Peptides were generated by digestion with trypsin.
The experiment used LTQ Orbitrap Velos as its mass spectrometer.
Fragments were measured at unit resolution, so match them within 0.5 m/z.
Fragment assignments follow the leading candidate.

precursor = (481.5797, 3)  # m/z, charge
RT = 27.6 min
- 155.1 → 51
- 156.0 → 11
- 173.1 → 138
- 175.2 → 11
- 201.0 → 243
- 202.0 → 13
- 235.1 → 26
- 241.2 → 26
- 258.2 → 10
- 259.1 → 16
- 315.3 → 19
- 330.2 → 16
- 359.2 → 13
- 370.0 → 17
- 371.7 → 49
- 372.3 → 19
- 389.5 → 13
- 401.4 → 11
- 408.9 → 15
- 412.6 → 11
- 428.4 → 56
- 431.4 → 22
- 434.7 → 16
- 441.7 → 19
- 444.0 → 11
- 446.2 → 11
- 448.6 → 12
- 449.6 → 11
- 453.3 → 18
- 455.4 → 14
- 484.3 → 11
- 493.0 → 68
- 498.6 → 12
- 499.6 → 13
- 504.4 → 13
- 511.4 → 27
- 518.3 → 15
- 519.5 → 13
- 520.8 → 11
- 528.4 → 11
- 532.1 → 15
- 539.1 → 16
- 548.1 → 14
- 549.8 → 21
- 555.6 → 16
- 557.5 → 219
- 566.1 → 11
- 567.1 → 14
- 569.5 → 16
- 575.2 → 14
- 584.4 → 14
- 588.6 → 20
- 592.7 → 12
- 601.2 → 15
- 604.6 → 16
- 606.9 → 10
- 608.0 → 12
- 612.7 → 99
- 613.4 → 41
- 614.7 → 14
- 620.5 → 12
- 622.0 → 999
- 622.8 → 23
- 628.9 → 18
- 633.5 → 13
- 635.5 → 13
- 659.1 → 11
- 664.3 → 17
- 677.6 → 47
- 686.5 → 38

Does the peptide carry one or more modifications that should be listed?
None.

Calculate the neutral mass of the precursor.
In daltons, 1441.717, from (m/z − 1.00728) × 3.

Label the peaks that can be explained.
{"371.7": "y6^2", "428.4": "y7^2 +I", "493.0": "y8^2 +E", "557.5": "y9^2 +E", "622.0": "y10^2 +E", "686.5": "y11^2 +E", "201.0": "b2 +AE", "612.7": "y10-H2O^2", "173.1": "a2"}

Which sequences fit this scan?
AEEEEILNRSPR
ID confidence: confident, 99%
Alternatives: none

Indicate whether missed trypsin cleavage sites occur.
The missed-cleavage count is 1, with no cut after R9.